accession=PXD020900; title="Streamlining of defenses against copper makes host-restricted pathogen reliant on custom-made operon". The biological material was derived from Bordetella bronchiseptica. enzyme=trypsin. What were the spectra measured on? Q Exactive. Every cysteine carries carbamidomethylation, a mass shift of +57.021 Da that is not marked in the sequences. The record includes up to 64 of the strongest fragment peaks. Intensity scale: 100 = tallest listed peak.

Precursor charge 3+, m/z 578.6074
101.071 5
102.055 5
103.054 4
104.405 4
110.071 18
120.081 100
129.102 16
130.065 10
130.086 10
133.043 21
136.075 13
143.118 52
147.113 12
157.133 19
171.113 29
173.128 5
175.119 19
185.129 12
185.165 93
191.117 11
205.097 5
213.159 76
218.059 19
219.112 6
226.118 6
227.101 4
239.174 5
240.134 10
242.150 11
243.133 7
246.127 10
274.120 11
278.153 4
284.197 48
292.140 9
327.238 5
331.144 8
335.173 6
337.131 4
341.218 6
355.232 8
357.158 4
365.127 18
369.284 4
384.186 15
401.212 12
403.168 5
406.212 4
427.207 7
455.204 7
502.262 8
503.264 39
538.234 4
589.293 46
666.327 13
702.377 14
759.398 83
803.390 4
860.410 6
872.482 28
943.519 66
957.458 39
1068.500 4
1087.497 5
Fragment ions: 120.081 -> Imm-F, 143.118 -> a_2, 957.458 -> y_9, 503.264 -> y_5, 171.113 -> b_2, 133.043 -> Imm-C(cam), 110.071 -> Imm-H, 365.127 -> int(FGC), 129.102 -> y_1-18, 136.075 -> Imm-Y, 666.327 -> y_6, 147.113 -> y_1, 130.086 -> y_1-17, 292.140 -> int(PGH), 331.144 -> int(GCL), 455.204 -> int(PGHY), 860.410 -> y_8, 226.118 -> int(PAG), 335.173 -> y_3, 102.055 -> Imm-E, 278.153 -> y_2, 406.212 -> y_4, 1068.500 -> b_10, 357.158 -> int(PAGM), 803.390 -> y_7
Matches:
* VAFGCLEPGHYPAGMK	very strong
Modifications: only the fixed ones
Theoretical neutral mass: 1732.8065 Da
Precursor mass error: -3.6 ppm
Share of listed intensity explained: 39%
Bonds covered: 10 of 15
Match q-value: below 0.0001
Protein: Copper-binding protein, plastocyanin/azurin family (L490_4405, A0ABR4RLE9)
Residues: 139-154
Neutral mass: 1732.800 Da
Residues the ladder does not order: V1-A2, F3-E7